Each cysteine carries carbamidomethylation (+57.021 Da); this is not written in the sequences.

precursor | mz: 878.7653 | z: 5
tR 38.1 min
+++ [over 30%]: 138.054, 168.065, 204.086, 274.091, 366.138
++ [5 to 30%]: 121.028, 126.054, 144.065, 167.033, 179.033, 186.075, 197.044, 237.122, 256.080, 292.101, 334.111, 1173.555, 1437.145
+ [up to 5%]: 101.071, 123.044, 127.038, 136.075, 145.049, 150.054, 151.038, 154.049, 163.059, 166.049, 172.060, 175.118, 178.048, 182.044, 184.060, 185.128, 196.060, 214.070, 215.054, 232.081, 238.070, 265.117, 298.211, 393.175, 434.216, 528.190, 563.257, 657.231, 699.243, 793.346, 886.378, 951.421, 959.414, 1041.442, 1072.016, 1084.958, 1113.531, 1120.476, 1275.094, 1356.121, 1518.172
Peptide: IALFFCADKANVTEEQMR with an N-glycan of about 2246 Da, composition not settled, taking the precursor as the M+1 isotope peak
Confidence in the match: fairly high, 90%
Could also be: none close
Annotated peaks:
* 101.071 = imm(Q)
* 138.054 = ox HexNAc fragment
* 144.065 = ox HexNAc fragment
* 168.065 = ox HexNAc-2H2O
* 175.118 = y1
* 185.128 = b2
* 186.075 = ox HexNAc-H2O
* 204.086 = ox HexNAc
* 274.091 = ox NeuAc-H2O
* 292.101 = ox NeuAc
* 298.211 = b3
* 366.138 = ox HexHexNAc
* 434.216 = y3
* 528.190 = ox Hex2HexNAc
* 563.257 = y4
* 657.231 = ox HexHexNAcNeuAc
* 793.346 = y6
* 1072.016 = Y0²⁺
* 1173.555 = Y1²⁺
* 1275.094 = Y2²⁺
* 1356.121 = Y3²⁺
* 1437.145 = Y4²⁺
* 1518.172 = Y5²⁺

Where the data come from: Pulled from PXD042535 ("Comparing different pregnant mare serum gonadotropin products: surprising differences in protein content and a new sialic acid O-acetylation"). The sample was prepared from Equus caballus. The study compares the protein composition and the site-specific N-glycosylation of four commercial pregnant mare serum gonadotropin (equine chorionic gonadotropin) products by proteomics. Each product is one run, analysed for protein identification and glycopeptides. 50 µg of each product digested by modified FASP (3K MWCO filter, DTT reduction, iodoacetamide alkylation) with trypsin or GluC for 16 h, C18 ZipTip desalting; LC-MS/MS on Q Exactive. Recorded for this sample: material: pregnant mare serum gonadotropin product; product: company B. The protease here was trypsin. Instrument = Q Exactive.